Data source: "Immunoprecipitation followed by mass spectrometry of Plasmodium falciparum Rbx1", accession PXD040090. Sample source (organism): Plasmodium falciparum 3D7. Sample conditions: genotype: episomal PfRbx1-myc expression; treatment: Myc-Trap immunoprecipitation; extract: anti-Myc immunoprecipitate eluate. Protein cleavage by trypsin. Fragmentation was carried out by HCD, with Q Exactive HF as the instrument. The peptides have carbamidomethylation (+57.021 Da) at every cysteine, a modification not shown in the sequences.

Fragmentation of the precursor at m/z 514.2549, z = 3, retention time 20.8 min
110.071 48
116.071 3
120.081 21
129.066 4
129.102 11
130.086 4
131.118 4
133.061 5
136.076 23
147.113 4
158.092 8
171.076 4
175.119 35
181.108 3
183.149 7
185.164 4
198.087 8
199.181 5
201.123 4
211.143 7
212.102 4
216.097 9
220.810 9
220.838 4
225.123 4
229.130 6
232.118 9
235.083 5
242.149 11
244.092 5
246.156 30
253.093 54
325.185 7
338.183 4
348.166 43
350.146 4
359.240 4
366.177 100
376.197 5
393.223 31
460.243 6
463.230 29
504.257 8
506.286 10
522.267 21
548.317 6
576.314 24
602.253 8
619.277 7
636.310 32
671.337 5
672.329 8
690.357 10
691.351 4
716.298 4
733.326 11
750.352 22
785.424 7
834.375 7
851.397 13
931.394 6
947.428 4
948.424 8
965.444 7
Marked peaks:
175.119 → y1
246.156 → y2
393.223 → y3
522.267 → y4
636.310 → y5
750.352 → y6
851.397 → y7
965.444 → y8
253.093 → b2
366.177 → b3
463.230 → b4
232.118 → b4++
576.314 → b5
690.357 → b6
158.092 → y1-NH3
229.130 → y2-NH3
376.197 → y3-NH3
504.257 → y4-H2O
619.277 → y5-NH3
733.326 → y6-NH3
834.375 → y7-NH3
947.428 → y8-H2O
948.424 → y8-NH3
235.083 → b2-H2O
348.166 → b3-H2O
338.183 → a3
548.317 → a5
183.149 → IP-CO internal
198.087 → NT-H2O internal
211.143 → IP internal
216.097 → NT internal
244.092 → NE internal
325.185 → PLN internal
110.071 → H immonium
120.081 → F immonium
ID: HDIPLNTNNEFAR 0.99
Molecular formula: C66H101N21O22
Error: -0.1 ppm
Cleavages seen: 11 of 12
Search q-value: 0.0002
Precursor neutral mass: 1539.743 Da
Order not fixed by the main ion series: H1-D2